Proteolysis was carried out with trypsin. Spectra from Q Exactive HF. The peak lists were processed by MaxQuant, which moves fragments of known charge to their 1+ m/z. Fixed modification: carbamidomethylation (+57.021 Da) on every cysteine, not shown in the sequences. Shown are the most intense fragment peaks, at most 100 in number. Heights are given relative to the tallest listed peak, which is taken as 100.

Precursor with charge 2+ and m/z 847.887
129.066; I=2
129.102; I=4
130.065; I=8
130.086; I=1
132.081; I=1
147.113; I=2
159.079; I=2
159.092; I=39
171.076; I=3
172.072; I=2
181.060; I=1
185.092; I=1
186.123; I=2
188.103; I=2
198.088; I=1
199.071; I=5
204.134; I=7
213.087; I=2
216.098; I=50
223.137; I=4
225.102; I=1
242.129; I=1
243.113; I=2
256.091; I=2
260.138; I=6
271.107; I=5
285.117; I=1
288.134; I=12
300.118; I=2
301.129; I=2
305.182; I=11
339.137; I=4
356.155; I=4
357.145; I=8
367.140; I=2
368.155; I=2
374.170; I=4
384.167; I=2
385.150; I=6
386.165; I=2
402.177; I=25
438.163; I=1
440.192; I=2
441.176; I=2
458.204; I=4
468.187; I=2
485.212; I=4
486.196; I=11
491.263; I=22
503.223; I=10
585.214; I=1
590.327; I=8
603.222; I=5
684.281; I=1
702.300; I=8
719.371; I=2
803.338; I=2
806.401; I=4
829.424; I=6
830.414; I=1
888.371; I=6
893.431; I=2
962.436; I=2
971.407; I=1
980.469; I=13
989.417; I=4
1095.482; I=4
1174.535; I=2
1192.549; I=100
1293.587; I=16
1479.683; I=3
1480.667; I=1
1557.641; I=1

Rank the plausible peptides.
TNWTPDSSSEVWTGK, probability 99%

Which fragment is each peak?
y(1)-H2O 129.102, y(1)-NH3 130.086, y(1) 147.113, Imm-W 159.092, internal PD-CO 185.092, y(2)-H2O 186.123, a(2) 188.103, b(2)-H2O 198.088, b(2)-NH3 199.071, y(2) 204.134, internal PD 213.087, b(2) 216.098, internal WT-CO 260.138, internal WT 288.134, internal PDS 300.118, internal NW 301.129, y(3) 305.182, b(3)-H2O 384.167, b(3)-NH3 385.150, b(3) 402.177, b(4)-H2O 485.212, b(4)-NH3 486.196, y(4) 491.263, b(4) 503.223, y(5) 590.327, internal PDSSSE 603.222, y(6) 719.371, y(7) 806.401, y(8) 893.431, y(9) 980.469, y(10) 1095.482, y(11)-H2O 1174.535, y(11) 1192.549, y(12) 1293.587, y(13) 1479.683